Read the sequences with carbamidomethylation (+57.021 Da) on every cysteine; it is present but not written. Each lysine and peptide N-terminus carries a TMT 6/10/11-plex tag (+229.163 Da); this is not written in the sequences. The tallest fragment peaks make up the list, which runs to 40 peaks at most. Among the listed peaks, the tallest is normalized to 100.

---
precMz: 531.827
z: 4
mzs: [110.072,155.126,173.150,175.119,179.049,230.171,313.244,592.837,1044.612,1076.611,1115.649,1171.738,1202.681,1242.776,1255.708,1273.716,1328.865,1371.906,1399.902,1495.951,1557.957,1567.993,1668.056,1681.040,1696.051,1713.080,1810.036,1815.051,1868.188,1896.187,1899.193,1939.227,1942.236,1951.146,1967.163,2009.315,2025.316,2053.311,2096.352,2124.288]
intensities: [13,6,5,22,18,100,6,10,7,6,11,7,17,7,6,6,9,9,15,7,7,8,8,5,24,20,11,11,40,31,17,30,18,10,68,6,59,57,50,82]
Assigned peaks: 175.119 = y1 +R, 1495.951 = y8, 2124.288 = precursor, 110.072 = immonium H, 230.171 = whole tag
Candidate peptides:
  VNGEHKEKVLQR	tentative, 60%
Neutral mass: 2123.279 Da

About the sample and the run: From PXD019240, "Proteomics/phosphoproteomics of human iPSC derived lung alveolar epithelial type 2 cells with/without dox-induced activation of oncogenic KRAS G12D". Taxon: Homo sapiens. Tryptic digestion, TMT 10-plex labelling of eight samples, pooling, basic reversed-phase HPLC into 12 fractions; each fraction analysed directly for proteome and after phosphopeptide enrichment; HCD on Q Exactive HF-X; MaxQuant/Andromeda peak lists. Recorded for this sample: strain: iPSC line with NKX2-1 GFP and SFTPC tdTomato reporters; material: iPSC-derived alveolar epithelial type 2 cells; genotype: doxycycline-inducible KRAS G12D in AAVS1; extract: whole proteome; tmt mix: doxycycline vs vehicle. Digestion was done with trypsin. MS instrument: Q Exactive HF-X. Peaks come from MaxQuant's processed lists, in which most multiply charged fragments are given as 1+.